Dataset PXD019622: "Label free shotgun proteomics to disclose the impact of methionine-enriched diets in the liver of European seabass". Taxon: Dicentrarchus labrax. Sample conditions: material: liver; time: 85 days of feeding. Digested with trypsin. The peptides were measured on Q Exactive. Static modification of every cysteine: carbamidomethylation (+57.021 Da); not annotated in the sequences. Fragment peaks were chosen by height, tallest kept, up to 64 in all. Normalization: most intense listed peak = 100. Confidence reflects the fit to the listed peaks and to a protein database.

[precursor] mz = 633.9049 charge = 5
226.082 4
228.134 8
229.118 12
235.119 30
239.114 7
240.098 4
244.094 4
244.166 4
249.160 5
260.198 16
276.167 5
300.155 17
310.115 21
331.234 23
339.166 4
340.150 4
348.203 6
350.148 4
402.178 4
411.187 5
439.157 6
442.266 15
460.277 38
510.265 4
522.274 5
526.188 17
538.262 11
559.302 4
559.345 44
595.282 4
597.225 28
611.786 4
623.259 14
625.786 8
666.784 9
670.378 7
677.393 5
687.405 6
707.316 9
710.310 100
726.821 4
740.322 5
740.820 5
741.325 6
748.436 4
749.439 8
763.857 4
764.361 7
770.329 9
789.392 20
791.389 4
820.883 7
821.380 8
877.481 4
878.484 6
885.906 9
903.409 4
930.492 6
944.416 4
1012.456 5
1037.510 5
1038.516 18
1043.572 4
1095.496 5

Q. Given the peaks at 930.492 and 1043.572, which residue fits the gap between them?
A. Observed difference: 113.080. Matching residue: leucine or isoleucine (L/I). Residue mass: 113.084.

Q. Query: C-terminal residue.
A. K, lysine.

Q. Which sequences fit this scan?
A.
- LASEHGDPHLCDFLETHYLNEQVEAIK (confidence 0.99)

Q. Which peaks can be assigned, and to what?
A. 226.08 internal NE-H2O; 228.13 internal LN; 229.12 internal VE; 235.12 internal PH; 239.11 internal TH; 244.09 internal NE; 244.17 a3+; 260.20 y2+; 300.16 internal VEA; 310.12 internal HGD; 331.23 y3+; 348.20 internal PHL; 350.15 internal DPH; 402.18 internal THY; 439.16 internal EHGD; 442.27 y4-H2O+; 460.28 y4+; 510.27 a5+; 538.26 b5+; 559.35 y5+; 595.28 b6+; 623.26 internal PHLCD; 666.78 b12++; 670.38 y6-NH3+; 687.41 y6+; 710.31 b7+; 740.32 b13++; 740.82 b13++ isotope; 741.33 b13++ 2nd isotope; 770.33 internal PHLCDF; 930.49 y8+; 944.42 b9+; 1043.57 y9+

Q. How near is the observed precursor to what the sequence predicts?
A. The m/z calculates to 633.9047, so the error is +0.3 ppm.

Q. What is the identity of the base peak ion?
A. mz=710.310; ion=b7+; description=the first 7 residues (LASEHGD), charge 1+